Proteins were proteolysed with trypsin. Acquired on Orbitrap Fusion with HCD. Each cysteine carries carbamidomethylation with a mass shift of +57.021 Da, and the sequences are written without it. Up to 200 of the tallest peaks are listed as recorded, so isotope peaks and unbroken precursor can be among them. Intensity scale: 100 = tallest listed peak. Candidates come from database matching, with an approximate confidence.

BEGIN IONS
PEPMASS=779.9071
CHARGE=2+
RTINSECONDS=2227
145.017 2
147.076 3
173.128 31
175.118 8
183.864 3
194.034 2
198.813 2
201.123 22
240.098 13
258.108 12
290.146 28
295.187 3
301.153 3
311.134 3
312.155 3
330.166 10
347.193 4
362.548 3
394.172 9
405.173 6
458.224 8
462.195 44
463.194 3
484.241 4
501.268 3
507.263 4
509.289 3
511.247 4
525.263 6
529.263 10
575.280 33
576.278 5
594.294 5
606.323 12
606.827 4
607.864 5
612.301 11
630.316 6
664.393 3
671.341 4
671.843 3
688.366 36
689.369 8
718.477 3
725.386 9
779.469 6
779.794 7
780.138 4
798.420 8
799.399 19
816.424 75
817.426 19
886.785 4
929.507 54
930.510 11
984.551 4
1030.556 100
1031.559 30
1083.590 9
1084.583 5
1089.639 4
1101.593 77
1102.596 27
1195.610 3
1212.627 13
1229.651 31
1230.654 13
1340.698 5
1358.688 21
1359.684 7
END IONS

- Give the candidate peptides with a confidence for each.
    SLEQATIQLLGDDR (high)

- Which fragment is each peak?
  {"173.128": "a2", "175.118": "y1", "201.123": "b2", "240.098": "internal EQ-H2O", "258.108": "internal EQ", "290.146": "y2", "301.153": "internal QAT", "312.155": "b3-H2O", "330.166": "b3", "405.173": "y3", "458.224": "b4", "462.195": "y4", "463.194": "y4 isotope", "501.268": "a5", "507.263": "y9-NH3++", "511.247": "b5-H2O", "529.263": "b5", "575.280": "y5", "606.323": "y11-H2O++", "606.827": "y11-H2O++ isotope", "612.301": "b6-H2O", "630.316": "b6", "671.341": "y6-NH3", "688.366": "y6", "689.369": "y6 isotope", "725.386": "b7-H2O", "798.420": "y7-H2O", "799.399": "y7-NH3", "816.424": "y7", "817.426": "y7 isotope", "929.507": "y8", "930.510": "y8 isotope", "1030.556": "y9", "1031.559": "y9 isotope", "1083.590": "y10-H2O", "1101.593": "y10", "1102.596": "y10 isotope", "1212.627": "y11-NH3", "1229.651": "y11", "1230.654": "y11 isotope", "1340.698": "y12-H2O", "1358.688": "y12", "1359.684": "y12 isotope"}

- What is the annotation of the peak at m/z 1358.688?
  The peak at m/z 1358.688 is y12: the last 12 residues (EQATIQLLGDDR), charge 1+.

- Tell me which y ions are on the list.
  y1, y2, y3, y4, y5, y6, y7, y8, y9, y10, y11 and y12.

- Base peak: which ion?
  The ion y9 gives the peak at m/z 1030.556; it corresponds to the last 9 residues (TIQLLGDDR), charge 1+.

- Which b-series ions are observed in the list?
  b2, b3, b4, b5 and b6.